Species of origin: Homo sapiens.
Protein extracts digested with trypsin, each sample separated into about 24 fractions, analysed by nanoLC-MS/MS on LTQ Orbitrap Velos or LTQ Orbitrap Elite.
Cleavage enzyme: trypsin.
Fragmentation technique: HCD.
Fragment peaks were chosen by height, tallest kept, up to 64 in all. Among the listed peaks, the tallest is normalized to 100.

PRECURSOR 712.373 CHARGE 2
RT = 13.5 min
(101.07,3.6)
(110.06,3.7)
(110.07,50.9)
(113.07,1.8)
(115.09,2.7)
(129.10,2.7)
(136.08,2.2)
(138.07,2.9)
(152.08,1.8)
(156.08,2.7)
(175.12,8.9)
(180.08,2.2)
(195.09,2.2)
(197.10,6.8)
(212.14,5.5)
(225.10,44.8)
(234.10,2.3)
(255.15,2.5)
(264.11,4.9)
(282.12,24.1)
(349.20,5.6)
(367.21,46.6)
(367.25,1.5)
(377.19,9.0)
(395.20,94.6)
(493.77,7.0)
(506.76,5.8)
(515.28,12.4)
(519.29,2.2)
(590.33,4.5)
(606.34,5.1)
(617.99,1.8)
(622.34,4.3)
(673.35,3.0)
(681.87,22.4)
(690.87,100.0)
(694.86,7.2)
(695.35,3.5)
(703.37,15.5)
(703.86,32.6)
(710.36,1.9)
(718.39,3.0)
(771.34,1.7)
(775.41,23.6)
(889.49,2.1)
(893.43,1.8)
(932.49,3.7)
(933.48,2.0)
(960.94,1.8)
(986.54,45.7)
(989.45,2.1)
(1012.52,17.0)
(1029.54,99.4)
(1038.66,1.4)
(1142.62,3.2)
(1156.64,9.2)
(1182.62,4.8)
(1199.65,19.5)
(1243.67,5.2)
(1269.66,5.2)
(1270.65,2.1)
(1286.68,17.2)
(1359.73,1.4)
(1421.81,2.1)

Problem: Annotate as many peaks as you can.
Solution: y1 175.12; y5 519.29; y6 590.33; y7 718.39; y8 775.41; y9 932.49; y10 1029.54; y10^2 515.28; y11 1142.62; y12 1199.65; y13 1286.68; b2 225.10; b3 282.12; b4 395.20; y10-NH3 1012.52; y10-NH3^2 506.76; y12-NH3 1182.62; y13-NH3 1269.66; b3-H2O 264.11; b4-H2O 377.19; a2 197.10; a4 367.21; p-H2O^2 703.37; p-NH3^2 703.86; internal-PR[Deamidated] 255.15; immonium Q 101.07; immonium H 110.07

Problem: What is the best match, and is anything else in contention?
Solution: HSGIPR[Deamidated]GQASSAVR - 0.99